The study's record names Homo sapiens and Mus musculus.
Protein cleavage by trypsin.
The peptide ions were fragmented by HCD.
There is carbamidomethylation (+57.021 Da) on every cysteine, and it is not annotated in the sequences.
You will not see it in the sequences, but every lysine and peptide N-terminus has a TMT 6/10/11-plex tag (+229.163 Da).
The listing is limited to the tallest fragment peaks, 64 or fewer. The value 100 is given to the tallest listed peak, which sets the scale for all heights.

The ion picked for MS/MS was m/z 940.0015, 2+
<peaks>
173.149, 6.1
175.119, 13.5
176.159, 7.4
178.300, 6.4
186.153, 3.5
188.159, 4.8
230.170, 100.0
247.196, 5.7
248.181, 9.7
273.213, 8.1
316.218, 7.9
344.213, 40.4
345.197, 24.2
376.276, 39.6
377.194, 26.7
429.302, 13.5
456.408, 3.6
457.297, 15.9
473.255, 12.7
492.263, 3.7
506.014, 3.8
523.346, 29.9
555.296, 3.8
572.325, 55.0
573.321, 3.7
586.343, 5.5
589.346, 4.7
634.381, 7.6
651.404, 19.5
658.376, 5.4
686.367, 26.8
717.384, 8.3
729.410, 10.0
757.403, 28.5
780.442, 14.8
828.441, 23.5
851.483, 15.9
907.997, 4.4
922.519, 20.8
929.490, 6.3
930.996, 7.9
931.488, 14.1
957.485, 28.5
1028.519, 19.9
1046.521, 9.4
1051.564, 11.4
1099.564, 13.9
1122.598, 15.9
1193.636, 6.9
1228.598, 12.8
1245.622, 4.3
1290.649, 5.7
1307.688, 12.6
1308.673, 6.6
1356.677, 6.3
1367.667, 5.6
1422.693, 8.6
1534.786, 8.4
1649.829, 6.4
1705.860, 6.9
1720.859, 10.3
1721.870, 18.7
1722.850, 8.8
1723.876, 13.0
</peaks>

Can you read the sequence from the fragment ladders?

Precursor m/z 940.0015, charge 2+, neutral mass 1877.988 Da.

y series from the C-terminal end, starting value H2O + H+ (19.018):
y1 376.276: +357.258 = K(+229.16)
y2 523.346: +147.070 = F
y3 651.404: +128.058 = Q
y4 780.442: +129.038 = E
y5 851.483: +71.041 = A
y6 922.519: +71.036 = A
y7 1051.564: +129.045 = E
y8 1122.598: +71.034 = A
y9 1193.636: +71.038 = A
y10 1307.688: +114.052 = N
Last y -> MH+ (whole peptide): 571.31 = residues left unassigned

b series from the N-terminal end, starting value H+ (1.007):
b1 344.213: +343.206 = N with the terminal +229.16
b2 457.297: +113.084 = L/I
b3 572.325: +115.028 = D
b4 686.367: +114.042 = N
b5 757.403: +71.036 = A
b6 828.441: +71.038 = A
b7 957.485: +129.044 = E
b8 1028.519: +71.034 = A
b9 1099.564: +71.045 = A
b10 1228.598: +129.034 = E
Taking water and the last b ion from MH+ leaves 632.39 = residues left unassigned

Peptide matched to the spectrum: NLDNAAEAAEQFK, computed mass 1877.989 Da. These steps cannot tell L from I.

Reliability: 99%
Fragment annotation: 376.276 y_1 | 523.346 y_2 | 651.404 y_3 | 780.442 y_4 | 851.483 y_5 | 922.519 y_6 | 1051.564 y_7 | 1122.598 y_8 | 1193.636 y_9 | 1307.688 y_10 | 344.213 b_1 | 457.297 b_2 | 572.325 b_3 | 686.367 b_4 | 757.403 b_5 | 828.441 b_6 | 957.485 b_7 | 1028.519 b_8 | 1099.564 b_9 | 1228.598 b_10 | 634.381 y_3-NH3 | 1290.649 y_10-NH3 | 555.296 b_3-NH3 | 316.218 a_1 | 429.302 a_2 | 658.376 a_4 | 729.410 a_5 | 929.490 a_7 | 930.996 precursor-H2O^2 | 931.488 precursor-NH3^2 | 230.170 tag ion